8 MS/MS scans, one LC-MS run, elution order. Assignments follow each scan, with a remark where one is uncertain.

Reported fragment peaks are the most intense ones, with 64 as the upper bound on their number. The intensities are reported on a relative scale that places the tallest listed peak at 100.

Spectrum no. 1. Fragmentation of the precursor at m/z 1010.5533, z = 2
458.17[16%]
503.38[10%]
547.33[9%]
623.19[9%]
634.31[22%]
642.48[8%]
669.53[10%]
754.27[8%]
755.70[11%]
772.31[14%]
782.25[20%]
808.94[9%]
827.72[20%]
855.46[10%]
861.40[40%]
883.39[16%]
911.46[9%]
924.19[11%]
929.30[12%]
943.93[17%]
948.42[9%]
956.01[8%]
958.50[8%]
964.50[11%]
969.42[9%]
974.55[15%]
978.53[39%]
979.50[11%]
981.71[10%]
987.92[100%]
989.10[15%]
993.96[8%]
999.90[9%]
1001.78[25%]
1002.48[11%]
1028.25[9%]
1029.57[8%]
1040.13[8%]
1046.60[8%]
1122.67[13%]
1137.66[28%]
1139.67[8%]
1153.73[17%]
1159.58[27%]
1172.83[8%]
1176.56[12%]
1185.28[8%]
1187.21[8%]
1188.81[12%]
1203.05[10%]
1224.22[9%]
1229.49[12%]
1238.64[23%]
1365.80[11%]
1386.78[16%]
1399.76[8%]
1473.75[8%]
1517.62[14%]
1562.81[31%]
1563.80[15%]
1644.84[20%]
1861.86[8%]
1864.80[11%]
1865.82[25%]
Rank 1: (tmt)-C(nem)PNLTYLNLSGNK(tmt)
Confidence: 99%
Peak assignments: 458.17 is b1, 547.33 is y3, 634.31 is y4, 754.27 is a4, 782.25 is b4 or y12++, 855.46 is a5, 861.40 is y6, 883.39 is b5, 974.55 is y7, 1001.78 is precursor-H2O++, 1046.60 is b6, 1137.66 is y8, 1159.58 is b7, 1238.64 is y9, 1386.78 is b9, 1473.75 is b10, 1562.81 is y12, 1563.80 is y12 iso1, 1644.84 is b12

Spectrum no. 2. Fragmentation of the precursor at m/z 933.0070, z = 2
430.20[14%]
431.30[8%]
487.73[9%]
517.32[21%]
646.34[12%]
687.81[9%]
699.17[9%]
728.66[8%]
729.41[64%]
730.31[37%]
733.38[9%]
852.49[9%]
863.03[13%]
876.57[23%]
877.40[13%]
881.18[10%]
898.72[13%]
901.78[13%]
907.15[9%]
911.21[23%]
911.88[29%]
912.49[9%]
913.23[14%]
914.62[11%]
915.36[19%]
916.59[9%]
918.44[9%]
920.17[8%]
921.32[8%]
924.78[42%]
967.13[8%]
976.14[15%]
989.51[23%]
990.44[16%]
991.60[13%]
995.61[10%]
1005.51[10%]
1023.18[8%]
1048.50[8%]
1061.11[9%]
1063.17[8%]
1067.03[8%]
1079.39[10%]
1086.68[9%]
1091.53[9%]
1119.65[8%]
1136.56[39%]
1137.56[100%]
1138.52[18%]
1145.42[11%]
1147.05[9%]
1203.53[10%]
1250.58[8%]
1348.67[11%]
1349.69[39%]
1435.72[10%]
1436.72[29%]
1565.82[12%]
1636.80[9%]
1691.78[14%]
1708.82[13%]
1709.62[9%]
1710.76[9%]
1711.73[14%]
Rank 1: (tmt)-AESPDFPYLNTLLR
Confidence: 90%
Peak assignments: 430.20 is b2, 517.32 is b3, 729.41 is y6 or b5, 876.57 is b6, 877.40 is b6 iso1, 924.78 is precursor-NH3++, 989.51 is y8, 990.44 is y8 iso1, 1119.65 is y9-NH3, 1136.56 is y9 or b8, 1348.67 is y11, 1435.72 is y12

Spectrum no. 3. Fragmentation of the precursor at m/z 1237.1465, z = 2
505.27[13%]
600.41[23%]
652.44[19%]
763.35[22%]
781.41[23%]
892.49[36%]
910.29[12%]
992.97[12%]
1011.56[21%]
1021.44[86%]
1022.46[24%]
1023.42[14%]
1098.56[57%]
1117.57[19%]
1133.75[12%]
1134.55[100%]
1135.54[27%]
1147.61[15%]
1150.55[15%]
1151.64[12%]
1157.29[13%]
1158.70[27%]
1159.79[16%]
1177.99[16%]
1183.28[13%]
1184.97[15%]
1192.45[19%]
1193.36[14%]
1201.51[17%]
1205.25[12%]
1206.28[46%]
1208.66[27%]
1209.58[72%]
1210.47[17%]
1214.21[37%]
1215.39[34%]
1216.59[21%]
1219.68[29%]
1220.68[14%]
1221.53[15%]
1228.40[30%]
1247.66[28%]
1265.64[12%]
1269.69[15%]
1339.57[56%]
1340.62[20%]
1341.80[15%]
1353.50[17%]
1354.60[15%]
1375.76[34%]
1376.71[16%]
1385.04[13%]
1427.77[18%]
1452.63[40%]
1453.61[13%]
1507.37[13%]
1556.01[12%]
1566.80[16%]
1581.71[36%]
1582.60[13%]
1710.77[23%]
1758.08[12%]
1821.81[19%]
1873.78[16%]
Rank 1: (tmt)-LQEYEEIIQSTEEFEK(tmt)
Confidence: 99%
Peak assignments: 505.27 is y2, 600.41 is b3, 652.44 is y3, 763.35 is b4, 781.41 is y4, 892.49 is b5, 910.29 is y5, 1011.56 is y6, 1021.44 is b6, 1022.46 is b6 iso1, 1098.56 is y7, 1117.57 is b7-NH3, 1134.55 is b7, 1135.54 is b7 iso1, 1208.66 is y8-H2O, 1209.58 is y8-NH3, 1210.47 is y8-NH3 iso1, 1219.68 is a8, 1228.40 is precursor-H2O++, 1247.66 is b8, 1339.57 is y9, 1340.62 is y9 iso1, 1375.76 is b9, 1376.71 is b9 iso1, 1452.63 is y10, 1453.61 is y10 iso1, 1581.71 is y11, 1582.60 is y11 iso1, 1710.77 is y12, 1821.81 is b13, 1873.78 is y13

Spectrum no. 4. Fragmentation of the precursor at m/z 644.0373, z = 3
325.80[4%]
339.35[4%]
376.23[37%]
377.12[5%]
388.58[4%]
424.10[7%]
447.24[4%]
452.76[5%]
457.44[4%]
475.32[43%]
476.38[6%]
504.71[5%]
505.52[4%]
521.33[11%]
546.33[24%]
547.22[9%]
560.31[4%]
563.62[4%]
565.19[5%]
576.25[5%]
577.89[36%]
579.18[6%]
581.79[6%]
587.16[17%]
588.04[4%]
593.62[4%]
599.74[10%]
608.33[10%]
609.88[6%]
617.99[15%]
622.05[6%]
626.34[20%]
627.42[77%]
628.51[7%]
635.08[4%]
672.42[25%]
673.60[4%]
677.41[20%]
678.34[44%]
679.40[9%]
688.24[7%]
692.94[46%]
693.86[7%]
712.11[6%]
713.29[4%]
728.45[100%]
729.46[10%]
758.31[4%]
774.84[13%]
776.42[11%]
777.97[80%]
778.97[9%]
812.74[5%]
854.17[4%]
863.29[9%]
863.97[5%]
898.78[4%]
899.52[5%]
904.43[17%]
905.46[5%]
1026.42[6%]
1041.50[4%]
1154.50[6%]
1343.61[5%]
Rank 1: (tmt)-C(nem)DVIAQGIVMAVK(tmt)
Confidence: 99%
Peak assignments: 339.35 is y4++, 376.23 is y1, 377.12 is y1 iso1, 475.32 is y2, 476.38 is y2 iso1, 521.33 is b7++, 546.33 is y3, 547.22 is y3 iso1, 577.89 is b8++, 627.42 is b9++, 672.42 is b3, 673.60 is b3 iso1, 677.41 is y4, 692.94 is b10++, 728.45 is b11++, 776.42 is y5, 777.97 is b12++, 1041.50 is b7, 1154.50 is b8

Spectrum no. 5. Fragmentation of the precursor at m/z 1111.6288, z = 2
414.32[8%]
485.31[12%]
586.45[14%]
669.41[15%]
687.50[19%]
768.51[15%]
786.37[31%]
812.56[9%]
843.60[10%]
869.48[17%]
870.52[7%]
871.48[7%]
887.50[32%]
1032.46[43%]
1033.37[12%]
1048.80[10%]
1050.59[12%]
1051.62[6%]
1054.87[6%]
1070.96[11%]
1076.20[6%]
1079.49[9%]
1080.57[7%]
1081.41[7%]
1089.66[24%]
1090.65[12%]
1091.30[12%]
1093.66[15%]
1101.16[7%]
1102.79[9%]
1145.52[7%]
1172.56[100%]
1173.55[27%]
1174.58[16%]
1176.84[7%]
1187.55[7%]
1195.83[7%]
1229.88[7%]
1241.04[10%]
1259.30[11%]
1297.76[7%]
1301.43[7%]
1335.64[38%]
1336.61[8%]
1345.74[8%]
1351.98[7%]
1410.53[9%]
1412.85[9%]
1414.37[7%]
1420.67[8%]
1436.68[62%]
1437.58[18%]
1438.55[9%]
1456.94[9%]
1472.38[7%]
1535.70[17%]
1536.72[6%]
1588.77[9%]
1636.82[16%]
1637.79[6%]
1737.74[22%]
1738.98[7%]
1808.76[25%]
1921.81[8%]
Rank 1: (tmt)-AIATTVTYPMQTVQSILR
Confidence: 90%
Peak assignments: 414.32 is b2, 485.31 is b3, 586.45 is b4, 669.41 is b5-H2O, 687.50 is b5, 768.51 is b6-H2O or y13++, 786.37 is b6, 869.48 is b7-H2O, 870.52 is b7-H2O iso1, 887.50 is b7, 1032.46 is b8-H2O, 1033.37 is b8-H2O iso1, 1050.59 is b8, 1051.62 is b8 iso1, 1102.79 is precursor-H2O++, 1172.56 is y10, 1173.55 is y10 iso1, 1335.64 is y11, 1336.61 is y11 iso1, 1436.68 is y12, 1437.58 is y12 iso1, 1535.70 is y13, 1536.72 is y13 iso1, 1588.77 is b13-H2O, 1636.82 is y14, 1637.79 is y14 iso1, 1737.74 is y15, 1808.76 is y16

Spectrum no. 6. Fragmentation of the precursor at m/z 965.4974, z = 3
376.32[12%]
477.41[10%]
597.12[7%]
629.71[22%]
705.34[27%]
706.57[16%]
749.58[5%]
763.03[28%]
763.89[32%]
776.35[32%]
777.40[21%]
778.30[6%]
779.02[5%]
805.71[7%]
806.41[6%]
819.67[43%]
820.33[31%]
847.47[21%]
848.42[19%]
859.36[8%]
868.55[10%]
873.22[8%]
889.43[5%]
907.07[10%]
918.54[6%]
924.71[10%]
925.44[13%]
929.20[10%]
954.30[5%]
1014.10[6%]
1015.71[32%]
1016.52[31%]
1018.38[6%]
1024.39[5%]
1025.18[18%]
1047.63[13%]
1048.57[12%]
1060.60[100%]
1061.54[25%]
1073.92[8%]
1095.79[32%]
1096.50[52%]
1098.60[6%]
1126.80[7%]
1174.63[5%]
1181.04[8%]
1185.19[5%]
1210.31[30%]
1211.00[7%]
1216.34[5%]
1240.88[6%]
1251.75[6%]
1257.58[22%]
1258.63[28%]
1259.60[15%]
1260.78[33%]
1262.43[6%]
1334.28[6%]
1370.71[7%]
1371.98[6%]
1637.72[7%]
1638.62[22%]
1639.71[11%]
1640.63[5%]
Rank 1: (tmt)-HQGTC(nem)FYFGELPLSLAAC(nem)TK(tmt)
Confidence: 90%
Peak assignments: 376.32 is y1, 477.41 is y2, 629.71 is y9++, 705.34 is y3, 763.03 is b10++, 776.35 is y4, 779.02 is y12++, 819.67 is b11++, 847.47 is y5, 859.36 is b12-NH3++ or b12-H2O++, 924.71 is b13++, 925.44 is y14-NH3++ or y14-H2O++, 1015.71 is b15-H2O++, 1024.39 is b15++, 1047.63 is y7, 1095.79 is b17++, 1257.58 is y9, 1370.71 is y10, 1637.72 is b11

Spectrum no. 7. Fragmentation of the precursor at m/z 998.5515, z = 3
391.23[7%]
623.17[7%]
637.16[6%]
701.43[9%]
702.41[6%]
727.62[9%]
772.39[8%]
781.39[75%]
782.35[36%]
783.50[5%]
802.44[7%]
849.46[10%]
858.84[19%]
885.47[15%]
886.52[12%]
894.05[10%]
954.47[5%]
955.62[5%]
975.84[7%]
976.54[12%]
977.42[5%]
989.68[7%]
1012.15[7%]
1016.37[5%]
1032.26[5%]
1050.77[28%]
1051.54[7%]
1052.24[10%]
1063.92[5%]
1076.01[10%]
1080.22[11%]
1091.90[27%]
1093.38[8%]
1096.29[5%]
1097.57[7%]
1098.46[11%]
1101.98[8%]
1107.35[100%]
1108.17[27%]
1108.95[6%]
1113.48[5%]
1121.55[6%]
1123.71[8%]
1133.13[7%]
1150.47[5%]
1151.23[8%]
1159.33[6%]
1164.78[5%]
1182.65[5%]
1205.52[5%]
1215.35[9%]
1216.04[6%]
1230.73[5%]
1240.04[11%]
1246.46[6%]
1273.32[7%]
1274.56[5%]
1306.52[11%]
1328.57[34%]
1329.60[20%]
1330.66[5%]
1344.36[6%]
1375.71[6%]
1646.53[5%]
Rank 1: (tmt)-VISPTGNEAMVPSVC(nem)FLIPPPNK(tmt)
Confidence: 60%
Alternatives: something unlisted (confidence 40%)
Peak assignments: 391.23 is y5++, 781.39 is y5, 782.35 is y5 iso1, 1050.77 is b17++, 1098.46 is b9, 1107.35 is b18++, 1328.57 is b11, 1329.60 is b11 iso1

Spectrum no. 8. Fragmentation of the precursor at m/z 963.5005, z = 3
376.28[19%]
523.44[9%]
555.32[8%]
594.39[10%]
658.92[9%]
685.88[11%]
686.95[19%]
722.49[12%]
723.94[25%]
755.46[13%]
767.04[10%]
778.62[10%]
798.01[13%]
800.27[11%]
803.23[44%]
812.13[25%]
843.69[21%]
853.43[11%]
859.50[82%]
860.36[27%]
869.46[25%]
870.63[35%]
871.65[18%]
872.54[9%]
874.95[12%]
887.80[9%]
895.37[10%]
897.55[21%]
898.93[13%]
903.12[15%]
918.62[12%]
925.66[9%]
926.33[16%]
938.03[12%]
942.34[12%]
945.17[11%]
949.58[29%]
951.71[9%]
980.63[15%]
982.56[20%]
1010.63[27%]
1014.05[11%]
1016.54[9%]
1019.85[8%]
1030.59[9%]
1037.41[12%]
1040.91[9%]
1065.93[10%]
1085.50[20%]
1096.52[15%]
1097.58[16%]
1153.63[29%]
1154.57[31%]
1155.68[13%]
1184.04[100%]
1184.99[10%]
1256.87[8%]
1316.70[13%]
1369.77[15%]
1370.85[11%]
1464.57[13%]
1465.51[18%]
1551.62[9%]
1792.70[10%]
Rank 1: (tmt)-IVDDC(nem)GGAFTMGTIGGGIFQAFK(tmt)
Confidence: 90%
Peak assignments: 376.28 is y1, 523.44 is y2, 594.39 is y3, 722.49 is y4, 723.94 is b11-H2O++, 778.62 is y13++, 803.23 is b13-H2O++, 812.13 is b13++, 859.50 is b14-H2O++, 869.46 is y5, 925.66 is b16++, 938.03 is y16++, 982.56 is y6, 1010.63 is b18++, 1085.50 is b8, 1096.52 is y8, 1153.63 is y9, 1184.04 is b21++, 1464.57 is b11, 1792.70 is b15

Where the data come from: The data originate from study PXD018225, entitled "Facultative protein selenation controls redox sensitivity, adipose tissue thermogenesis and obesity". Biological source: Mus musculus. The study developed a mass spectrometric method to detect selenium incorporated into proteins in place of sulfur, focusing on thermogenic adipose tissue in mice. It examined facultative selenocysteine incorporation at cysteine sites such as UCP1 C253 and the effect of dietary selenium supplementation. Cleaved with trypsin. The spectra come from LTQ Orbitrap Velos, and fragmentation was by CID. Fragment m/z values are accurate only to about 0.5.